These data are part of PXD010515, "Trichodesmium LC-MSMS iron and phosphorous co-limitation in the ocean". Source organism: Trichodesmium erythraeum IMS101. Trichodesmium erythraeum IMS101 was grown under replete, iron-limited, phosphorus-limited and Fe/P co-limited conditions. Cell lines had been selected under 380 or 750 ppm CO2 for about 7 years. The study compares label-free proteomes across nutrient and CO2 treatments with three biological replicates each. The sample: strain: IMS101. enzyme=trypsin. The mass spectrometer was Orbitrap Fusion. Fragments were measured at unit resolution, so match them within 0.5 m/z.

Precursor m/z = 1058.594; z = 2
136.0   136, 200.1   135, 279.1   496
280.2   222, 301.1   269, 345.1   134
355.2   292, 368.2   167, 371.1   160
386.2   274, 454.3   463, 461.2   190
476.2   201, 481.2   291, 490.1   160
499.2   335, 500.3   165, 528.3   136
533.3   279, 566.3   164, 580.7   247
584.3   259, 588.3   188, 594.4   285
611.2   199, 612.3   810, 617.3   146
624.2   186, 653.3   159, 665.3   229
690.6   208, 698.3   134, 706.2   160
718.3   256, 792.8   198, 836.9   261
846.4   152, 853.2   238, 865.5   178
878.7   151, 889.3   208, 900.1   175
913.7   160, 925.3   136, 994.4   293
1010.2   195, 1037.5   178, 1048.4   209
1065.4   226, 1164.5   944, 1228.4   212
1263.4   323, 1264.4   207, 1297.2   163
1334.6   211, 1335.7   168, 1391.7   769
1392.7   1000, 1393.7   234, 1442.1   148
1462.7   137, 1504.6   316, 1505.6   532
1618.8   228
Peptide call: ISGGLALIGAVVAEFVAGTGGTR, high
PTMs: none; Molecular formula: C94H158N26O29; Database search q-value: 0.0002; Source protein: Binding-protein-dependent transport systems inner membrane component (Tery_1625, Q115C1)
Peak identities: 718.3: y(8) | 994.4: y(10) | 1065.4: y(11) | 533.3: y(11)^2 | 1164.5: y(12) | 1263.4: y(13) | 1334.6: y(14) | 1391.7: y(15) | 1504.6: y(16) | 499.2: b(6) | 612.3: b(7) | 1048.4: y(11)-NH3 | 481.2: b(6)-H2O | 594.4: b(7)-H2O | 584.3: a(7) | 1264.4: y(13) iso1 | 1335.7: y(14) iso1